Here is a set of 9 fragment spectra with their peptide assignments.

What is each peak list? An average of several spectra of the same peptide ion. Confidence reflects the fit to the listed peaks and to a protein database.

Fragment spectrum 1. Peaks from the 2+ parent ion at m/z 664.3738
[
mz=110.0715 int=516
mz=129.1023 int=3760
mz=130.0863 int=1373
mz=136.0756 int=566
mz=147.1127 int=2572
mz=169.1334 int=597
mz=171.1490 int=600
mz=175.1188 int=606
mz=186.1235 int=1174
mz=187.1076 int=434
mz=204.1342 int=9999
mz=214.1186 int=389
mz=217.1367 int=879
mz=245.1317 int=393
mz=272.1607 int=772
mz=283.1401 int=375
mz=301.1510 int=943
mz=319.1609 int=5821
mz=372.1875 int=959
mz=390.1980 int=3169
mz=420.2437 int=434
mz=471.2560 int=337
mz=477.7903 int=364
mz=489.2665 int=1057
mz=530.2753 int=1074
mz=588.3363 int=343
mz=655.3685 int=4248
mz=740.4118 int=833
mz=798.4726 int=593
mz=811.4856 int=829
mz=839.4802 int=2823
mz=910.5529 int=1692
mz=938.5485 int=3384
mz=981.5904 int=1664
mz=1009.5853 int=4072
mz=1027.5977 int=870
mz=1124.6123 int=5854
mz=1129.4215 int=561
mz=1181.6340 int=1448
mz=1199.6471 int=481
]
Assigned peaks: y2 = 204.1342, b10 = 1124.6123, y3 = 319.1609, prec-H2O^2+ = 655.3685, b9 = 1009.5853, y1-H2O = 129.1023, b8 = 938.5485, y4 = 390.1980, b7 = 839.4802, y1 = 147.1127, a8 = 910.5529, a9 = 981.5904, b11 = 1181.6340, y1-NH3 = 130.0863, y2-H2O = 186.1235, b4 = 530.2753, y5 = 489.2665, y4-H2O = 372.1875, y3-H2O = 301.1510, a2 = 217.1367, b6 = 740.4118, a7 = 811.4856, y8 = 798.4726, y2-NH3 = 187.1076, b7^2+ = 420.2437, b2 = 245.1317, y9^2+ = 477.7903, y6 = 588.3363
Interpretation: LMERPIVVAN[Deamidated]GK
Assignment confidence: 0.99

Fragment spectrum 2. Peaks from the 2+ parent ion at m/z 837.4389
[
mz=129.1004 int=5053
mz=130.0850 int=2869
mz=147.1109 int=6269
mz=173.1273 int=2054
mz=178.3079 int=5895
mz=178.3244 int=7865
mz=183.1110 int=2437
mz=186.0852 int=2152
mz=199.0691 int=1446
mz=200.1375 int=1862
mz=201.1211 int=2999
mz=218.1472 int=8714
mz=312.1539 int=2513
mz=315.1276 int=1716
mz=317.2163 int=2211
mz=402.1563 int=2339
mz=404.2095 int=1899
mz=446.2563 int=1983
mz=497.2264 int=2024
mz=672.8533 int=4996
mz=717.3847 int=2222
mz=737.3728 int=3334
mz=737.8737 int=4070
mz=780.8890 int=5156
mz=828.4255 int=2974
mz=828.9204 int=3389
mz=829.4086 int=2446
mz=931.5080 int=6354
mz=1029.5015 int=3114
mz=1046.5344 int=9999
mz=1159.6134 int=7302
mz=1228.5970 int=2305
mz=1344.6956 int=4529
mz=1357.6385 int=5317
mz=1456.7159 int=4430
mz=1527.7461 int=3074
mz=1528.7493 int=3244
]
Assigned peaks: y9 = 1046.5344, y2 = 218.1472, y10 = 1159.6134, y8 = 931.5080, y1 = 147.1109, b12 = 1357.6385, y14^2+ = 780.8890, y1-H2O = 129.1004, y12^2+ = 672.8533, y12 = 1344.6956, b13 = 1456.7159, y13^2+ 13C = 737.8737, prec-NH3^2+ = 828.9204, y13^2+ = 737.3728, b14 13C = 1528.7493, y9-NH3 = 1029.5015, b14 = 1527.7461, b2 = 201.1211, prec-H2O^2+ = 828.4255, y1-NH3 = 130.0850, b3-H2O = 312.1539, prec-NH3^2+ 13C = 829.4086, b2-H2O = 183.1110, internal SEGQ = 402.1563, b11 = 1228.5970, y6 = 717.3847, y3 = 317.2163, internal GQ = 186.0852, a2 = 173.1273, b5-H2O = 497.2264, y4 = 446.2563, y2-H2O = 200.1375, internal EGQ = 315.1276
Interpretation: LSEGQIDTLRDEVAK
Assignment confidence: 0.99

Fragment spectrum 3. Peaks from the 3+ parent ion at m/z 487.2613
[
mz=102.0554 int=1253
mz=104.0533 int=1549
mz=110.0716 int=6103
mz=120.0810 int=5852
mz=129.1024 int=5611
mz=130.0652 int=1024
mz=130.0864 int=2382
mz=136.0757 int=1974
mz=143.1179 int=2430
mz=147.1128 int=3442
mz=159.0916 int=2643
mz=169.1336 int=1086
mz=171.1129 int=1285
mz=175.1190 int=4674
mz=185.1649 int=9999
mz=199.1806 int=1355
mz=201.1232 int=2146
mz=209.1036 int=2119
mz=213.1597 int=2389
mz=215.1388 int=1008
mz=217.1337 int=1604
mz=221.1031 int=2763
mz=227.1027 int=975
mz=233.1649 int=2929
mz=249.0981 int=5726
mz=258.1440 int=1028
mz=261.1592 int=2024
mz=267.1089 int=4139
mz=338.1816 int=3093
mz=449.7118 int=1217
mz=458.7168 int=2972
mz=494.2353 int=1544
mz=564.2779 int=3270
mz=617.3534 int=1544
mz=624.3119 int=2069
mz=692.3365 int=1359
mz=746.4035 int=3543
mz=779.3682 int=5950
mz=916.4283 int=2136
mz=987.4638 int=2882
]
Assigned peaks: a2 = 185.1649, imm H = 110.0716, y6 = 779.3682, imm F = 120.0810, y1 = 175.1190, y4 = 564.2779, y2 = 338.1816, y7^2+ = 458.7168, internal FL-CO = 233.1649, y8 = 987.4638, b2 = 213.1597, y7 = 916.4283, internal AH = 209.1036, y10^2+ = 624.3119, internal FL = 261.1592, imm Y = 136.0757, y8^2+ = 494.2353, y5 = 692.3365, imm E = 102.0554, y7-H2O^2+ = 449.7118, internal PE = 227.1027
Interpretation: LVFLAHSQPEYR
Assignment confidence: 0.99

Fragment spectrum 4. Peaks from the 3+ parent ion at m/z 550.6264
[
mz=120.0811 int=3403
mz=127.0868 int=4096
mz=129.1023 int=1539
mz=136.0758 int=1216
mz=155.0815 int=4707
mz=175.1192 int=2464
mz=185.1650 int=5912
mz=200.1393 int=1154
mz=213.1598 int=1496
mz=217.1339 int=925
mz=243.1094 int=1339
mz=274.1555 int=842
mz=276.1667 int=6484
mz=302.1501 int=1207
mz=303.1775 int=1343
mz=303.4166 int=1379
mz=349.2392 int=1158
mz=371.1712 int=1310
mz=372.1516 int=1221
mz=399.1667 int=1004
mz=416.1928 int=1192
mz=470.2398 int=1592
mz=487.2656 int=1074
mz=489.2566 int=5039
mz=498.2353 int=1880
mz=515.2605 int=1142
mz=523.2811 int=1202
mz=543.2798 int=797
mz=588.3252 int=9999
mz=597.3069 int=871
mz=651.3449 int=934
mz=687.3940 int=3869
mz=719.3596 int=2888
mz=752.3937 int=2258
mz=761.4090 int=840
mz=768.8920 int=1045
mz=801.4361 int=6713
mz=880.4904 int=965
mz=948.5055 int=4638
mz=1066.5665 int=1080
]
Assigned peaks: y2 = 276.1667, a2 = 185.1650, imm F = 120.0811, y11^2+ = 719.3596, y1 = 175.1192, y6 = 752.3937, b2 = 213.1598, internal NQE = 372.1516, y8 = 1066.5665, y12^2+ = 768.8920, y7 = 880.4904, y5 = 651.3449
Interpretation: LVNQEWKTFLDTR
Assignment confidence: 0.99

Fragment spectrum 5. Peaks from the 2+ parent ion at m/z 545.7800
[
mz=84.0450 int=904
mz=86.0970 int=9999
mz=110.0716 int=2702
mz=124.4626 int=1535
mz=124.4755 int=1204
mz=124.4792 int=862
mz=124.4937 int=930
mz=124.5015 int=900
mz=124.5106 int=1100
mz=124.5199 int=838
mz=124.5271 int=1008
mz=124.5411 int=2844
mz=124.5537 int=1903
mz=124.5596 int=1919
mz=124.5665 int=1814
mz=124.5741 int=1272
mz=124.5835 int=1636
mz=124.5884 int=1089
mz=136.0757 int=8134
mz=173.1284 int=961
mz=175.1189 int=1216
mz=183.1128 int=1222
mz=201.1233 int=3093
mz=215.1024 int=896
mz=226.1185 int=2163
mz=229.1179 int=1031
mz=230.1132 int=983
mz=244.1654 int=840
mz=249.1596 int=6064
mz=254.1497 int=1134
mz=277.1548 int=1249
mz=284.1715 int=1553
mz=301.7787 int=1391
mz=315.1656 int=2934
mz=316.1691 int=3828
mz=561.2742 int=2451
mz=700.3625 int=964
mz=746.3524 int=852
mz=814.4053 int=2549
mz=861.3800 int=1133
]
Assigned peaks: imm L/I = 86.0970, imm Y = 136.0757, a2 = 249.1596, internal DL-CO = 201.1233, imm H = 110.0716, y7 = 814.4053, b5-H2O = 561.2742, y2 = 284.1715, b2 = 277.1548, internal DL = 229.1179, y6 = 700.3625
Interpretation: LYNTSDLHK
Assignment confidence: 0.90

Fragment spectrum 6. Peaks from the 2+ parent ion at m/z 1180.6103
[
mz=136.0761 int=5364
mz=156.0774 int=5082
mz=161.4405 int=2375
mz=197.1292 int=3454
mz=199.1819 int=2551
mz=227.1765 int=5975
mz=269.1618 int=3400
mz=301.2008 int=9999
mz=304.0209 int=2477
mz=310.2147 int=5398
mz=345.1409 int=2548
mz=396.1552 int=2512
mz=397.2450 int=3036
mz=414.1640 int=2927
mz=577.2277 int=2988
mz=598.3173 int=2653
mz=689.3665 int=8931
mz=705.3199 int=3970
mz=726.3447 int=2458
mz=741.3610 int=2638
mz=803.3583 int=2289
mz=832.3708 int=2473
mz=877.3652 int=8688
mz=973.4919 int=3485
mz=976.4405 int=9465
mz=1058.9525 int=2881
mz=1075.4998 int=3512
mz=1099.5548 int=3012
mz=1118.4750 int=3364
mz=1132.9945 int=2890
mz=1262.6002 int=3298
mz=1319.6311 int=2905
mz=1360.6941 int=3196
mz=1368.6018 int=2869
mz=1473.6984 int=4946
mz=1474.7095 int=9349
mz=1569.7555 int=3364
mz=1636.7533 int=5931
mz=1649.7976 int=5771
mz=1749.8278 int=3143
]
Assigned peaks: y9 = 976.4405, y8 = 877.3652, b2 = 227.1765, y15 = 1636.7533, b3-H2O = 310.2147, imm Y = 136.0761, y1 = 156.0774, y14 = 1473.6984, y6 = 705.3199, y10 = 1075.4998, y18^2+ = 973.4919, internal PV = 197.1292, y2 = 269.1618, y16 = 1749.8278, b4-H2O = 397.2450, a2 = 199.1819
Interpretation: LLTSPVLYNGNLVVGDSEGYLH
Assignment confidence: 0.99

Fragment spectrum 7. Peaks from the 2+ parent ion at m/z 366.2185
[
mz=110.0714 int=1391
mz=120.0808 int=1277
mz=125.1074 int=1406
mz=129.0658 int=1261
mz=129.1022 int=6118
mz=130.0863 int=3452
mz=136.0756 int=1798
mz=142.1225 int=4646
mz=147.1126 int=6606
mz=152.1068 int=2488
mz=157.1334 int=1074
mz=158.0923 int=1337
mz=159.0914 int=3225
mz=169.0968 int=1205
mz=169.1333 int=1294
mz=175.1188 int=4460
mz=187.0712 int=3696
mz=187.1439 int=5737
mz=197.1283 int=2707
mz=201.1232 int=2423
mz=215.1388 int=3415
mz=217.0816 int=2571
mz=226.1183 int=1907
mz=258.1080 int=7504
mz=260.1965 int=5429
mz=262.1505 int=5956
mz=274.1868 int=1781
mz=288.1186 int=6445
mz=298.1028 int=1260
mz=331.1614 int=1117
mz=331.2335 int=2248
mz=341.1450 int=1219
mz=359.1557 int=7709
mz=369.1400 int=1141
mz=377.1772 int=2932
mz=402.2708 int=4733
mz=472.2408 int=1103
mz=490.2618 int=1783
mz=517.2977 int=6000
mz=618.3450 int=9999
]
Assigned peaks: y6 = 618.3450, internal TDAA = 359.1557, internal DAA = 258.1080, y1 = 147.1126, internal TDA = 288.1186, y1-H2O = 129.1022, y5 = 517.2977, a2 = 187.1439, y2 = 260.1965, y4 = 402.2708, y1-NH3 = 130.0863, b2 = 215.1388, b2-H2O = 197.1283, y3 = 331.2335, b5 = 472.2408
Interpretation: LTDAAIK
Assignment confidence: 0.90
Alternative assignments: LTGEALK (confidence 0.05)

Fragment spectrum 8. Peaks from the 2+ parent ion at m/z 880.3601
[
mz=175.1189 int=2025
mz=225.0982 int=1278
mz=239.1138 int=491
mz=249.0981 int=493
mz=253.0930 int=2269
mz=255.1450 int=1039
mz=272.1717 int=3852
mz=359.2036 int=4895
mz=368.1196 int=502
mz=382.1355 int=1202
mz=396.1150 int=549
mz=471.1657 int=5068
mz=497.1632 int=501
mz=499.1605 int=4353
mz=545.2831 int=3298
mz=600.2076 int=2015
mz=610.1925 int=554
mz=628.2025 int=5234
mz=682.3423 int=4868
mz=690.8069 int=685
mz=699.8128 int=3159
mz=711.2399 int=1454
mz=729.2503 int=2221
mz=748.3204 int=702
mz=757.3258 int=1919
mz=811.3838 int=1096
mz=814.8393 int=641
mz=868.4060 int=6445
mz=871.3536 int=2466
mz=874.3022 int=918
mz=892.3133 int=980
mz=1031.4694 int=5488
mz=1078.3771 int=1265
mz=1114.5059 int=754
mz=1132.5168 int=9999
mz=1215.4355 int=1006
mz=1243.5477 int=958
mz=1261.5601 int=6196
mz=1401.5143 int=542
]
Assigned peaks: y9 = 1132.5168, y7 = 868.4060, y10 = 1261.5601, y8 = 1031.4694, b5 = 628.2025, a4 = 471.1657, y3 = 359.2036, y5 = 682.3423, b4 = 499.1605, y2 = 272.1717, y4 = 545.2831, y11^2+ = 699.8128, prec-H2O^2+ = 871.3536, internal DH = 253.0930, b6 = 729.2503, y1 = 175.1189, a5 = 600.2076, y12^2+ = 757.3258, b6-H2O = 711.2399, internal DH-CO = 225.0982, b9 = 1078.3771, internal DHE = 382.1355, y6 = 811.3838, y2-NH3 = 255.1450, b10 = 1215.4355, b7 = 892.3133, y10-H2O = 1243.5477, b7-H2O = 874.3022, y9-H2O = 1114.5059, y12-H2O^2+ = 748.3204, y11-H2O^2+ = 690.8069, y13^2+ = 814.8393, b5-H2O = 610.1925, b11 = 1401.5143, internal DDH = 368.1196, internal DDHE = 497.1632
Interpretation: MDDHETYGEHWSPR
Assignment confidence: 0.99

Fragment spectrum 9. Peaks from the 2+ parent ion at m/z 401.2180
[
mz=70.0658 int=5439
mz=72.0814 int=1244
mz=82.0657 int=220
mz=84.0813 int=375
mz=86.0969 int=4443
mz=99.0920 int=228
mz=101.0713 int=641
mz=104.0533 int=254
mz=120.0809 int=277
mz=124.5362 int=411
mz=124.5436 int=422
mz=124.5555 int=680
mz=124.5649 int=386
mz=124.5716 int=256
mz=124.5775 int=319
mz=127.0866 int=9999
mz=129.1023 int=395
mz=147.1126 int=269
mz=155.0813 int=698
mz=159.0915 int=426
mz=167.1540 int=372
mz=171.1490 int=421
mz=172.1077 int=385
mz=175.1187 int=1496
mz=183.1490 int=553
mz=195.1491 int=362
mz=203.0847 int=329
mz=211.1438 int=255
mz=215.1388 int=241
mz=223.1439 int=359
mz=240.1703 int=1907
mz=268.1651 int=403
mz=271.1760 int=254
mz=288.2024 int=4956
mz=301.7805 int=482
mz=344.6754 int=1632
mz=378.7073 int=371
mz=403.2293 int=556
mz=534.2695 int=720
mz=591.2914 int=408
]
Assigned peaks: internal PG-CO = 127.0866, imm P = 70.0658, imm L/I = 86.0969, a3 = 240.1703, y6^2+ = 344.6754, y1 = 175.1187, imm V = 72.0814, y4 = 534.2695, internal PG = 155.0813, y3 = 403.2293, a2 = 183.1490, y5 = 591.2914, b3 = 268.1651, b2 = 211.1438, imm M = 104.0533
Interpretation: LPGMVER
Assignment confidence: 0.99

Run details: The analysed material came from Escherichia coli. Which fragmentation method? HCD.